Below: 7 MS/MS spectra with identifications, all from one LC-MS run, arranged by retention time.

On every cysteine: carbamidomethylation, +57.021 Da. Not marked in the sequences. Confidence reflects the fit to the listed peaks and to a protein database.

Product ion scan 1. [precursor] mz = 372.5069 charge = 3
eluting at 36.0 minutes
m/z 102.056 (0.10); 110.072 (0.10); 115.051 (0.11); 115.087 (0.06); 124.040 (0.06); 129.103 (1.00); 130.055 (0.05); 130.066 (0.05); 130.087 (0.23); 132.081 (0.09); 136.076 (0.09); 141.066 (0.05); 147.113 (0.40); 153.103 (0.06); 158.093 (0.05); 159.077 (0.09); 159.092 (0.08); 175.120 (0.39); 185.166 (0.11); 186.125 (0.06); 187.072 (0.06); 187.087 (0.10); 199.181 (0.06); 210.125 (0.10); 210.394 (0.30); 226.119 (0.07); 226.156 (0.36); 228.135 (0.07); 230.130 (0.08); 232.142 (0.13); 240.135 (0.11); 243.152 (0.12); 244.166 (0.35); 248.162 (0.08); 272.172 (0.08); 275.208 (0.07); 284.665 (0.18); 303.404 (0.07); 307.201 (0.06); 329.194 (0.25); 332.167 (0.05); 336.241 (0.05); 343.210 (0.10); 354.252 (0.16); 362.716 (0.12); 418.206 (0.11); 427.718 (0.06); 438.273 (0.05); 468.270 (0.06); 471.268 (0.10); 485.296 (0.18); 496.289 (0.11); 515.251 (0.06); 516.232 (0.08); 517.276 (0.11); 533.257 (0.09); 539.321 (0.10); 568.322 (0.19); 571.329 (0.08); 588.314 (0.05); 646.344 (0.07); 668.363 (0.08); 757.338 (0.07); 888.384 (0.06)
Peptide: GGM[+15.9949]DAETYKK
Chance of being right: 90%
Interpreted peaks:
m/z 102.056 (0.10) imm(E); 110.072 (0.10) ?; 115.051 (0.11) b2; 115.087 (0.06) ?; 124.040 (0.06) ?; 129.103 (1.00) y1-H2O; 130.055 (0.05) ?; 130.066 (0.05) ?; 130.087 (0.23) y1-NH3; 132.081 (0.09) ?; 136.076 (0.09) imm(Y); 141.066 (0.05) ?; 147.113 (0.40) y1; 153.103 (0.06) ?; 158.093 (0.05) ?; 159.077 (0.09) ?; 159.092 (0.08) ?; 175.120 (0.39) ?; 185.166 (0.11) ?; 186.125 (0.06) ?; 187.072 (0.06) ?; 187.087 (0.10) ?; 199.181 (0.06) ?; 210.125 (0.10) ?; 210.394 (0.30) ?; 226.119 (0.07) ?; 226.156 (0.36) ?; 228.135 (0.07) ?; 230.130 (0.08) ?; 232.142 (0.13) ?; 240.135 (0.11) ?; 243.152 (0.12) ?; 244.166 (0.35) ?; 248.162 (0.08) ?; 272.172 (0.08) ?; 275.208 (0.07) y2; 284.665 (0.18) ?; 303.404 (0.07) ?; 307.201 (0.06) ?; 329.194 (0.25) ?; 332.167 (0.05) ?; 336.241 (0.05) ?; 343.210 (0.10) ?; 354.252 (0.16) ?; 362.716 (0.12) ?; 418.206 (0.11) ?; 427.718 (0.06) y7²⁺; 438.273 (0.05) y3; 468.270 (0.06) ?; 471.268 (0.10) ?; 485.296 (0.18) ?; 496.289 (0.11) ?; 515.251 (0.06) ?; 516.232 (0.08) ?; 517.276 (0.11) ?; 533.257 (0.09) ?; 539.321 (0.10) y4; 568.322 (0.19) ?; 571.329 (0.08) ?; 588.314 (0.05) ?; 646.344 (0.07) ?; 668.363 (0.08) y5; 757.338 (0.07) ?; 888.384 (0.06) ?

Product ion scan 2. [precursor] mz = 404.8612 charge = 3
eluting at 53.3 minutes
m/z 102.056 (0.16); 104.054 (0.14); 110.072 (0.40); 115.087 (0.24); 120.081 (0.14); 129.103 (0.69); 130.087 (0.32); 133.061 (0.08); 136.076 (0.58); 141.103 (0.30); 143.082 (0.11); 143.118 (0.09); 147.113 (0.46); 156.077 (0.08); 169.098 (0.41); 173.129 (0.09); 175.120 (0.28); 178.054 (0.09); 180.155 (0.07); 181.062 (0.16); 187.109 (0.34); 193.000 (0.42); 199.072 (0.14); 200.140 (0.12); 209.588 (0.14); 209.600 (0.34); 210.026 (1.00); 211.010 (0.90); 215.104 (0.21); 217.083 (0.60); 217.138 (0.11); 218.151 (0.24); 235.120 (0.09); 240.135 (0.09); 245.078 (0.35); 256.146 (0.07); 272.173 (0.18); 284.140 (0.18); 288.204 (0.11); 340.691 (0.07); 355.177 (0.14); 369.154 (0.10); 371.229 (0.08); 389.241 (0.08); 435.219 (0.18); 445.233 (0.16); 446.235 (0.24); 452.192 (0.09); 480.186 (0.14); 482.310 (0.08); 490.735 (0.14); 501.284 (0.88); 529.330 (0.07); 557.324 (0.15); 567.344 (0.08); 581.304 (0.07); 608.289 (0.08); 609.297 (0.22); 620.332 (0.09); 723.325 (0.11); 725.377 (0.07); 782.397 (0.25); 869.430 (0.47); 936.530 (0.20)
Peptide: VDESGSHPWAK
Chance of being right: 99%
Interpreted peaks:
m/z 102.056 (0.16) imm(E); 104.054 (0.14) ?; 110.072 (0.40) imm(H); 115.087 (0.24) ?; 120.081 (0.14) ?; 129.103 (0.69) y1-H2O; 130.087 (0.32) y1-NH3; 133.061 (0.08) ?; 136.076 (0.58) ?; 141.103 (0.30) ?; 143.082 (0.11) ?; 143.118 (0.09) ?; 147.113 (0.46) y1; 156.077 (0.08) ?; 169.098 (0.41) ?; 173.129 (0.09) ?; 175.120 (0.28) ?; 178.054 (0.09) ?; 180.155 (0.07) ?; 181.062 (0.16) ?; 187.109 (0.34) a2; 193.000 (0.42) ?; 199.072 (0.14) ?; 200.140 (0.12) y2-H2O; 209.588 (0.14) ?; 209.600 (0.34) ?; 210.026 (1.00) ?; 211.010 (0.90) ?; 215.104 (0.21) b2; 217.083 (0.60) ?; 217.138 (0.11) ?; 218.151 (0.24) y2; 235.120 (0.09) ?; 240.135 (0.09) ?; 245.078 (0.35) ?; 256.146 (0.07) ?; 272.173 (0.18) ?; 284.140 (0.18) ?; 288.204 (0.11) ?; 340.691 (0.07) ?; 355.177 (0.14) int. PWA; 369.154 (0.10) int. SGSH; 371.229 (0.08) ?; 389.241 (0.08) ?; 435.219 (0.18) y8²⁺; 445.233 (0.16) ?; 446.235 (0.24) ?; 452.192 (0.09) ?; 480.186 (0.14) ?; 482.310 (0.08) ?; 490.735 (0.14) y9-H2O²⁺; 501.284 (0.88) y4; 529.330 (0.07) ?; 557.324 (0.15) ?; 567.344 (0.08) ?; 581.304 (0.07) ?; 608.289 (0.08) ?; 609.297 (0.22) ?; 620.332 (0.09) ?; 723.325 (0.11) ?; 725.377 (0.07) y6; 782.397 (0.25) y7; 869.430 (0.47) y8; 936.530 (0.20) ?

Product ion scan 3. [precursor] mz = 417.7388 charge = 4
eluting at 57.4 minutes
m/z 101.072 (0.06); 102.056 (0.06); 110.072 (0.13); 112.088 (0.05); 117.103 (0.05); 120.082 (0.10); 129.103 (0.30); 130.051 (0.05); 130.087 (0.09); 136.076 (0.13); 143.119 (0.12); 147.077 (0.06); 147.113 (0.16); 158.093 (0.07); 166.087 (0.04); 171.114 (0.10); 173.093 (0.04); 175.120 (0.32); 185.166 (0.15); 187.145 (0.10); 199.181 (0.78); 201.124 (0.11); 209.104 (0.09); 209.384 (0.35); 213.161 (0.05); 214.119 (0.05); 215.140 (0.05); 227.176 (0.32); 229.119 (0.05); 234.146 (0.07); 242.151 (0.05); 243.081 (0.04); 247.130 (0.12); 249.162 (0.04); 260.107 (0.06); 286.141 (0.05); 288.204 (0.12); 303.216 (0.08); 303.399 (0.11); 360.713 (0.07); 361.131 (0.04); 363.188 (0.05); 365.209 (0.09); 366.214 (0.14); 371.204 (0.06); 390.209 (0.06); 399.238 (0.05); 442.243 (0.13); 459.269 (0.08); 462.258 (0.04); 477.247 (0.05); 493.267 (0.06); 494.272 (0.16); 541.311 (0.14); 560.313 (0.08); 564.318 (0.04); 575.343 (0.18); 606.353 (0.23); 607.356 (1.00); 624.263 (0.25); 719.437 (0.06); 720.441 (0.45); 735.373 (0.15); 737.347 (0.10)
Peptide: VM[+15.9949]RPGKDITLVAHSK
Chance of being right: 90%
Protein: Pyruvate dehydrogenase E1 component subunit beta, mitochondrial (Pdhb, Q7K5K3); Protein's organism: Drosophila melanogaster
Interpreted peaks:
m/z 101.072 (0.06) ?; 102.056 (0.06) ?; 110.072 (0.13) imm(H); 112.088 (0.05) imm(R-NH3); 117.103 (0.05) ?; 120.082 (0.10) ?; 129.103 (0.30) y1-H2O; 130.051 (0.05) ?; 130.087 (0.09) y1-NH3; 136.076 (0.13) ?; 143.119 (0.12) ?; 147.077 (0.06) ?; 147.113 (0.16) y1; 158.093 (0.07) ?; 166.087 (0.04) ?; 171.114 (0.10) ?; 173.093 (0.04) ?; 175.120 (0.32) ?; 185.166 (0.15) ?; 187.145 (0.10) ?; 199.181 (0.78) ?; 201.124 (0.11) ?; 209.104 (0.09) ?; 209.384 (0.35) ?; 213.161 (0.05) ?; 214.119 (0.05) ?; 215.140 (0.05) ?; 227.176 (0.32) ?; 229.119 (0.05) ?; 234.146 (0.07) y2; 242.151 (0.05) ?; 243.081 (0.04) ?; 247.130 (0.12) ?; 249.162 (0.04) ?; 260.107 (0.06) ?; 286.141 (0.05) ?; 288.204 (0.12) ?; 303.216 (0.08) ?; 303.399 (0.11) ?; 360.713 (0.07) ?; 361.131 (0.04) ?; 363.188 (0.05) ?; 365.209 (0.09) ?; 366.214 (0.14) ?; 371.204 (0.06) y3; 390.209 (0.06) ?; 399.238 (0.05) ?; 442.243 (0.13) y4; 459.269 (0.08) ?; 462.258 (0.04) ?; 477.247 (0.05) ?; 493.267 (0.06) ?; 494.272 (0.16) ?; 541.311 (0.14) y5; 560.313 (0.08) ?; 564.318 (0.04) b10²⁺; 575.343 (0.18) ?; 606.353 (0.23) ?; 607.356 (1.00) ?; 624.263 (0.25) ?; 719.437 (0.06) ?; 720.441 (0.45) ?; 735.373 (0.15) ?; 737.347 (0.10) ?

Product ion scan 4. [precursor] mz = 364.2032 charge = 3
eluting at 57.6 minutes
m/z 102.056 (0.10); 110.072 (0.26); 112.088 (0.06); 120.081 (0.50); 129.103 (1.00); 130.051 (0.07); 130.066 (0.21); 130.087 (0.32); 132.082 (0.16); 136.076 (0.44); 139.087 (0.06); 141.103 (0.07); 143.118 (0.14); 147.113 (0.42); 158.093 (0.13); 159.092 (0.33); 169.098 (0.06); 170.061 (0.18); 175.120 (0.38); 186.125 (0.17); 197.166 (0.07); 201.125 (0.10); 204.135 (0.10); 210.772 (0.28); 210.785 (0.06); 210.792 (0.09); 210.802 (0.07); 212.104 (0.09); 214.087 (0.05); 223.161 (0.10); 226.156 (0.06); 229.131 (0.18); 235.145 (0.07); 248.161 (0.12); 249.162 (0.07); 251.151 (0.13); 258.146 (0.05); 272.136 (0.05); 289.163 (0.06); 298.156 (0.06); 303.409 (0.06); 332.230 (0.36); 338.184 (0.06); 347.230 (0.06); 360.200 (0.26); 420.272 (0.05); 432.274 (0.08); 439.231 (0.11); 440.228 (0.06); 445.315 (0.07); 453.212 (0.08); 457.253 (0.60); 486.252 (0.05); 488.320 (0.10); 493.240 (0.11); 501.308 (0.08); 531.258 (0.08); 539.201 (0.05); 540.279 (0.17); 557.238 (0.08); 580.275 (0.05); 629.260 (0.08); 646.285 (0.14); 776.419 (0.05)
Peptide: KWTDDLGKK
Chance of being right: 98%
Interpreted peaks:
m/z 102.056 (0.10) ?; 110.072 (0.26) ?; 112.088 (0.06) ?; 120.081 (0.50) ?; 129.103 (1.00) y1-H2O; 130.051 (0.07) ?; 130.066 (0.21) ?; 130.087 (0.32) y1-NH3; 132.082 (0.16) ?; 136.076 (0.44) ?; 139.087 (0.06) ?; 141.103 (0.07) ?; 143.118 (0.14) ?; 147.113 (0.42) y1; 158.093 (0.13) b2²⁺; 159.092 (0.33) imm(W); 169.098 (0.06) ?; 170.061 (0.18) ?; 175.120 (0.38) ?; 186.125 (0.17) ?; 197.166 (0.07) ?; 201.125 (0.10) ?; 204.135 (0.10) ?; 210.772 (0.28) ?; 210.785 (0.06) ?; 210.792 (0.09) ?; 210.802 (0.07) ?; 212.104 (0.09) ?; 214.087 (0.05) ?; 223.161 (0.10) y4²⁺; 226.156 (0.06) ?; 229.131 (0.18) ?; 235.145 (0.07) ?; 248.161 (0.12) ?; 249.162 (0.07) ?; 251.151 (0.13) ?; 258.146 (0.05) ?; 272.136 (0.05) ?; 289.163 (0.06) ?; 298.156 (0.06) b2-NH3; 303.409 (0.06) ?; 332.230 (0.36) y3; 338.184 (0.06) ?; 347.230 (0.06) ?; 360.200 (0.26) ?; 420.272 (0.05) ?; 432.274 (0.08) ?; 439.231 (0.11) ?; 440.228 (0.06) ?; 445.315 (0.07) y4; 453.212 (0.08) ?; 457.253 (0.60) ?; 486.252 (0.05) ?; 488.320 (0.10) ?; 493.240 (0.11) ?; 501.308 (0.08) ?; 531.258 (0.08) b4; 539.201 (0.05) ?; 540.279 (0.17) ?; 557.238 (0.08) ?; 580.275 (0.05) ?; 629.260 (0.08) b5-NH3; 646.285 (0.14) b5; 776.419 (0.05) y7

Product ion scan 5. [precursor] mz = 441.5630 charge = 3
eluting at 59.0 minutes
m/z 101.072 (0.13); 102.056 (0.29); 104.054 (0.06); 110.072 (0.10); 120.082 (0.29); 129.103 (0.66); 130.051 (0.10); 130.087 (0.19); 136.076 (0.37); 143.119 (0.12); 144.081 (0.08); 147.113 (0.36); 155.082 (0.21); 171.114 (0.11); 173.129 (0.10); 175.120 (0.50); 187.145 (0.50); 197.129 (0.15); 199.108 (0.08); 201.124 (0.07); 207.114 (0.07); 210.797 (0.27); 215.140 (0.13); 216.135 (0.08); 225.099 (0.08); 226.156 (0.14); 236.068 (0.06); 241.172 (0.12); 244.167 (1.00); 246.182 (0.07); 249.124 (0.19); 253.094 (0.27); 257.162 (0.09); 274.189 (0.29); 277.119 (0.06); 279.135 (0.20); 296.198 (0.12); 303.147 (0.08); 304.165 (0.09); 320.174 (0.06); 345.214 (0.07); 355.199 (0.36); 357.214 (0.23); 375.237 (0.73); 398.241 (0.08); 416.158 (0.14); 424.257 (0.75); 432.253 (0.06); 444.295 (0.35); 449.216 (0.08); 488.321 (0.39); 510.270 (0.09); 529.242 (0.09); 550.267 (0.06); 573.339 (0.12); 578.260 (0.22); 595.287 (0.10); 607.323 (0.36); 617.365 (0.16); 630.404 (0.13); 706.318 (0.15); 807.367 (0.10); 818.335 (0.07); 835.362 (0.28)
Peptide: YREEQEITVR
Chance of being right: 99%
Protein: ATP-dependent RNA helicase p62 (Rm62, P19109); Protein's organism: Drosophila melanogaster
Interpreted peaks:
m/z 101.072 (0.13) imm(Q); 102.056 (0.29) imm(E); 104.054 (0.06) ?; 110.072 (0.10) ?; 120.082 (0.29) ?; 129.103 (0.66) ?; 130.051 (0.10) ?; 130.087 (0.19) ?; 136.076 (0.37) imm(Y); 143.119 (0.12) ?; 144.081 (0.08) ?; 147.113 (0.36) ?; 155.082 (0.21) ?; 171.114 (0.11) ?; 173.129 (0.10) ?; 175.120 (0.50) y1; 187.145 (0.50) ?; 197.129 (0.15) ?; 199.108 (0.08) ?; 201.124 (0.07) ?; 207.114 (0.07) ?; 210.797 (0.27) ?; 215.140 (0.13) ?; 216.135 (0.08) ?; 225.099 (0.08) ?; 226.156 (0.14) ?; 236.068 (0.06) ?; 241.172 (0.12) ?; 244.167 (1.00) ?; 246.182 (0.07) ?; 249.124 (0.19) ?; 253.094 (0.27) ?; 257.162 (0.09) y2-NH3; 274.189 (0.29) y2; 277.119 (0.06) ?; 279.135 (0.20) ?; 296.198 (0.12) ?; 303.147 (0.08) b2-NH3; 304.165 (0.09) ?; 320.174 (0.06) b2; 345.214 (0.07) ?; 355.199 (0.36) ?; 357.214 (0.23) ?; 375.237 (0.73) y3; 398.241 (0.08) ?; 416.158 (0.14) ?; 424.257 (0.75) ?; 432.253 (0.06) ?; 444.295 (0.35) ?; 449.216 (0.08) b3; 488.321 (0.39) y4; 510.270 (0.09) ?; 529.242 (0.09) ?; 550.267 (0.06) a4; 573.339 (0.12) ?; 578.260 (0.22) b4; 595.287 (0.10) ?; 607.323 (0.36) ?; 617.365 (0.16) y5; 630.404 (0.13) ?; 706.318 (0.15) b5; 807.367 (0.10) a6; 818.335 (0.07) b6-NH3; 835.362 (0.28) b6

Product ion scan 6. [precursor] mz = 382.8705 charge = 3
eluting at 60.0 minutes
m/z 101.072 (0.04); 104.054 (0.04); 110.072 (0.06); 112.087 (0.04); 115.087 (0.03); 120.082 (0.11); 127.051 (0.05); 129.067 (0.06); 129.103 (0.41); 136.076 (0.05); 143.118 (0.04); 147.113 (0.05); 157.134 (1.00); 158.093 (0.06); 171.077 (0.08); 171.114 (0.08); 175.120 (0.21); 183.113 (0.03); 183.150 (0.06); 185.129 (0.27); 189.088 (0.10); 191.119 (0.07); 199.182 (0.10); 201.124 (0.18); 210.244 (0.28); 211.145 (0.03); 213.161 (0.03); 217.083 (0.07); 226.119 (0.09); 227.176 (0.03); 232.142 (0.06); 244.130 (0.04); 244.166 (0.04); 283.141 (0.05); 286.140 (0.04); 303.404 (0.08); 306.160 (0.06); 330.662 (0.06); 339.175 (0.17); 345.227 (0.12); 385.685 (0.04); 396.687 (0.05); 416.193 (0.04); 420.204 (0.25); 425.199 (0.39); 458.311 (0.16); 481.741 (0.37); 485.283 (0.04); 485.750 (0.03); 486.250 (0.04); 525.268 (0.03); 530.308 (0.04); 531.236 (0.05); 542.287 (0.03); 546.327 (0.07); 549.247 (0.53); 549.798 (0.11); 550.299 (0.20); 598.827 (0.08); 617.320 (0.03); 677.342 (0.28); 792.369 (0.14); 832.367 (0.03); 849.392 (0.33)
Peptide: ALLGDKENMR
Chance of being right: 99%
Protein: Oxygen-dependent coproporphyrinogen-III oxidase (Coprox, Q9V3D2); Protein's organism: Drosophila melanogaster
Interpreted peaks:
m/z 101.072 (0.04) ?; 104.054 (0.04) imm(M); 110.072 (0.06) ?; 112.087 (0.04) imm(R-NH3); 115.087 (0.03) ?; 120.082 (0.11) ?; 127.051 (0.05) ?; 129.067 (0.06) ?; 129.103 (0.41) ?; 136.076 (0.05) ?; 143.118 (0.04) int. LG-CO; 147.113 (0.05) ?; 157.134 (1.00) a2; 158.093 (0.06) y1-NH3; 171.077 (0.08) ?; 171.114 (0.08) int. LG; 175.120 (0.21) y1; 183.113 (0.03) ?; 183.150 (0.06) ?; 185.129 (0.27) b2; 189.088 (0.10) ?; 191.119 (0.07) ?; 199.182 (0.10) int. LL-CO; 201.124 (0.18) ?; 210.244 (0.28) ?; 211.145 (0.03) ?; 213.161 (0.03) ?; 217.083 (0.07) ?; 226.119 (0.09) ?; 227.176 (0.03) int. LL; 232.142 (0.06) ?; 244.130 (0.04) int. DK; 244.166 (0.04) ?; 283.141 (0.05) ?; 286.140 (0.04) int. LGD; 303.404 (0.08) ?; 306.160 (0.06) y2; 330.662 (0.06) y5-NH3²⁺; 339.175 (0.17) y5²⁺; 345.227 (0.12) ?; 385.685 (0.04) ?; 396.687 (0.05) y6²⁺; 416.193 (0.04) y7-H2O²⁺; 420.204 (0.25) y3; 425.199 (0.39) y7²⁺; 458.311 (0.16) ?; 481.741 (0.37) y8²⁺; 485.283 (0.04) ?; 485.750 (0.03) ?; 486.250 (0.04) ?; 525.268 (0.03) ?; 530.308 (0.04) ?; 531.236 (0.05) y4-H2O; 542.287 (0.03) ?; 546.327 (0.07) ?; 549.247 (0.53) y4; 549.798 (0.11) ?; 550.299 (0.20) ?; 598.827 (0.08) ?; 617.320 (0.03) ?; 677.342 (0.28) y5; 792.369 (0.14) y6; 832.367 (0.03) y7-NH3; 849.392 (0.33) y7

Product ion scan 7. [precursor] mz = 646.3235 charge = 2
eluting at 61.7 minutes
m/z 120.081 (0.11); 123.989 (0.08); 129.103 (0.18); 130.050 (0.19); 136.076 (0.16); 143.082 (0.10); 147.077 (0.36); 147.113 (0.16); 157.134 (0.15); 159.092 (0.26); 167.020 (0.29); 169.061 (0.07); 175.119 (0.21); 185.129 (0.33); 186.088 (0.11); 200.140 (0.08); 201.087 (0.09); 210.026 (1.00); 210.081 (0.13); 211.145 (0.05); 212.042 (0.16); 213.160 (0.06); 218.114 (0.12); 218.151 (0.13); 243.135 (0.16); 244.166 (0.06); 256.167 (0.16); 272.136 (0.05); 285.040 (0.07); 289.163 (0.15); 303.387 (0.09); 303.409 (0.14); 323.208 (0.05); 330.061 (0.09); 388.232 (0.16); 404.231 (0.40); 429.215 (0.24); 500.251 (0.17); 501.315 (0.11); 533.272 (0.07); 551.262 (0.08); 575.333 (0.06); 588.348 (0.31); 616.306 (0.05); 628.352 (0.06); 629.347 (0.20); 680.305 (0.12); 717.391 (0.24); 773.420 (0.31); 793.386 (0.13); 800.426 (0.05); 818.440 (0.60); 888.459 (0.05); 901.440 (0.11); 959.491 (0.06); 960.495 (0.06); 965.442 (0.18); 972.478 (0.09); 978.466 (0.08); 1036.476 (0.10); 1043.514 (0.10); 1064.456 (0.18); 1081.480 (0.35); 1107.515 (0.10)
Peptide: IAAAGDLETM[+15.9949]QR
Chance of being right: 90%
Protein: Leucine-rich PPR motif-containing protein, mitochondrial (bsf, Q9VJ86); Protein's organism: Drosophila melanogaster
Interpreted peaks:
m/z 120.081 (0.11) ?; 123.989 (0.08) ?; 129.103 (0.18) ?; 130.050 (0.19) ?; 136.076 (0.16) ?; 143.082 (0.10) ?; 147.077 (0.36) ?; 147.113 (0.16) ?; 157.134 (0.15) a2; 159.092 (0.26) ?; 167.020 (0.29) ?; 169.061 (0.07) ?; 175.119 (0.21) y1; 185.129 (0.33) b2; 186.088 (0.11) ?; 200.140 (0.08) ?; 201.087 (0.09) ?; 210.026 (1.00) ?; 210.081 (0.13) ?; 211.145 (0.05) ?; 212.042 (0.16) ?; 213.160 (0.06) ?; 218.114 (0.12) ?; 218.151 (0.13) ?; 243.135 (0.16) ?; 244.166 (0.06) ?; 256.167 (0.16) b3; 272.136 (0.05) ?; 285.040 (0.07) ?; 289.163 (0.15) ?; 303.387 (0.09) ?; 303.409 (0.14) ?; 323.208 (0.05) ?; 330.061 (0.09) ?; 388.232 (0.16) ?; 404.231 (0.40) ?; 429.215 (0.24) ?; 500.251 (0.17) ?; 501.315 (0.11) ?; 533.272 (0.07) ?; 551.262 (0.08) y4; 575.333 (0.06) ?; 588.348 (0.31) ?; 616.306 (0.05) y5-CH4SO; 628.352 (0.06) ?; 629.347 (0.20) ?; 680.305 (0.12) y5; 717.391 (0.24) ?; 773.420 (0.31) ?; 793.386 (0.13) y6; 800.426 (0.05) ?; 818.440 (0.60) ?; 888.459 (0.05) ?; 901.440 (0.11) y8-CH4SO; 959.491 (0.06) ?; 960.495 (0.06) ?; 965.442 (0.18) y8; 972.478 (0.09) y9-CH4SO; 978.466 (0.08) ?; 1036.476 (0.10) y9; 1043.514 (0.10) y10-CH4SO; 1064.456 (0.18) ?; 1081.480 (0.35) ?; 1107.515 (0.10) y10

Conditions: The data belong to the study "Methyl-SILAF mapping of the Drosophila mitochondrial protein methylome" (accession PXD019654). Species: Drosophila melanogaster. Proteins were digested with trypsin. The experiment used HCD for fragmentation.